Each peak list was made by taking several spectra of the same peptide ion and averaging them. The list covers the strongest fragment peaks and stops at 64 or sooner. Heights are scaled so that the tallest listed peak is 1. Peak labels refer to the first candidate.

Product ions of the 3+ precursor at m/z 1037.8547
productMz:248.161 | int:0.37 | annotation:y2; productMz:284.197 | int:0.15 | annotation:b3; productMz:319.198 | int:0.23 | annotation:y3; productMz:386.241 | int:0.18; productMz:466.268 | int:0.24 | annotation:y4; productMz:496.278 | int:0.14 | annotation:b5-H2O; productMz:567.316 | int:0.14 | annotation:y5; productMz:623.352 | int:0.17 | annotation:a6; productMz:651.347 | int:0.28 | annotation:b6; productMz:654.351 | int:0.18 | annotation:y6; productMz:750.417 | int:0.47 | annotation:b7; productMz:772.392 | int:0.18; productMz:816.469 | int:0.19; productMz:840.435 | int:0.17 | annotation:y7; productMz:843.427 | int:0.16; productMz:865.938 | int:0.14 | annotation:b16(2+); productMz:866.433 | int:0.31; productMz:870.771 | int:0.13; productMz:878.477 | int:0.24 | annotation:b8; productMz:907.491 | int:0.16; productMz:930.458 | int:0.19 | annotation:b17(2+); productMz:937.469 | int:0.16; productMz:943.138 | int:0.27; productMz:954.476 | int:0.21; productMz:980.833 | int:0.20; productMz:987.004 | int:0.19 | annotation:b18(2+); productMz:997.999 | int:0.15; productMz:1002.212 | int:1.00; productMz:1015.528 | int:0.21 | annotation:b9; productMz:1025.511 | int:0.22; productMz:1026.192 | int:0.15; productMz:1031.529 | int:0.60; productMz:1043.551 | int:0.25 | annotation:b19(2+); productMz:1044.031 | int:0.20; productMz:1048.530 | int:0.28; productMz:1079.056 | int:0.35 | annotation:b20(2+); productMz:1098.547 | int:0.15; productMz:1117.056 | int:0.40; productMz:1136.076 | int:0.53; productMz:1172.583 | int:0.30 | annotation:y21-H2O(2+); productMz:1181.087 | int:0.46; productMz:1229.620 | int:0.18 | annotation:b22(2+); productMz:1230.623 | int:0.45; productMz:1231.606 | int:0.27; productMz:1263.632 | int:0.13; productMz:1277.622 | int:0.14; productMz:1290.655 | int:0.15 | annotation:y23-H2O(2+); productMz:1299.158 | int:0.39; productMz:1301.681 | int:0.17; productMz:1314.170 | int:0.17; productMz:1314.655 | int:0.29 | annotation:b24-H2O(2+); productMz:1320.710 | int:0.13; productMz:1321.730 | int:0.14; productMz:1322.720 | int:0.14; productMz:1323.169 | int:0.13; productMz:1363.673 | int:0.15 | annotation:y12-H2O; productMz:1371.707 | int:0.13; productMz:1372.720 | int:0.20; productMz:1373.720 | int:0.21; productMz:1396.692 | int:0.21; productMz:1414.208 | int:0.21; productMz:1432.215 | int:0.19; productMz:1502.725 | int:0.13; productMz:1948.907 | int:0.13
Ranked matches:
1) GLITEHVQHTGSQRGEEILAN[Deamidated]WSTFATK (prob. 0.99)
Modifications: deamidation on N21
Chemical formula: C136H211N39O45
Cleavages seen: 16 of 27
From protein: Glutamate synthase [NADPH] large chain (gltB, P09831)
Residues whose order the peaks leave open: G1-I3, T4-H6, T10-E16, T27-K28

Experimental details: The sample material stems from Escherichia coli. The method of fragmentation was HCD.